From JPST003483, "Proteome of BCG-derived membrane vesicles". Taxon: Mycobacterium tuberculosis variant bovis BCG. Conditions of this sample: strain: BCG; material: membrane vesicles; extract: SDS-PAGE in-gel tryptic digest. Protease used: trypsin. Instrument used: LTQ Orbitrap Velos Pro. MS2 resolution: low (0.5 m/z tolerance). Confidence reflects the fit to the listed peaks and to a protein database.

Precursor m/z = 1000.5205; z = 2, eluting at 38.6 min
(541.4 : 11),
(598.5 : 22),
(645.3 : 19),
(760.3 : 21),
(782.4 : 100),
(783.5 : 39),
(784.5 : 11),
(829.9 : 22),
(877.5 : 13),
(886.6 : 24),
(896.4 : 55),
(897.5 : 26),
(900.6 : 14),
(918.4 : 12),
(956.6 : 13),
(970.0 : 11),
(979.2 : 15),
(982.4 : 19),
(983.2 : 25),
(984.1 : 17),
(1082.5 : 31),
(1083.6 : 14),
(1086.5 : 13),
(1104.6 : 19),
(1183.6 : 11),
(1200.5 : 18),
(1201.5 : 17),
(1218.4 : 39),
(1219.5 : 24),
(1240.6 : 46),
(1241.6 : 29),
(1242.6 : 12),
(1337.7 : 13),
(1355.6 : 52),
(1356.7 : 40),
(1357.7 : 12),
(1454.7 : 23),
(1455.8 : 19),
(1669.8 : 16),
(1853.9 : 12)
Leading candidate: DLLGFVDGTE(cam)NPSGPIAIK
Confidence: probable, 90%
Calculated mass: 1999.0262 Da; Error: +0.1 ppm; Matched intensity: 81%; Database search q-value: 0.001; Source protein: Dye-decolorizing peroxidase (dyp, I6Y4U9); Position in protein: 143-161; Observed mass: 1999.026 Da; Residues the ladder does not order: D1-L2, G4-F5, P12-S13, P15-I16, A17-I18
Peak labels: 541.4 [y5] | 598.5 [y6] | 645.3 [b6] | 760.3 [b7] | 782.4 [y8] | 783.5 [y8 iso1] | 829.9 [y16++] | 877.5 [y17-H2O++] | 886.6 [y17++] | 896.4 [y9] | 897.5 [y9 iso1] | 918.4 [b9] | 1082.5 [y10] | 1083.6 [y10 iso1] | 1086.5 [b10-H2O] | 1104.6 [b10] | 1183.6 [y11] | 1200.5 [b11-H2O] | 1218.4 [b11] | 1219.5 [b11 iso1] | 1240.6 [y12] | 1241.6 [y12 iso1] | 1355.6 [y13] | 1356.7 [y13 iso1] | 1454.7 [y14] | 1455.8 [y14 iso1] | 1669.8 [b16] | 1853.9 [b18]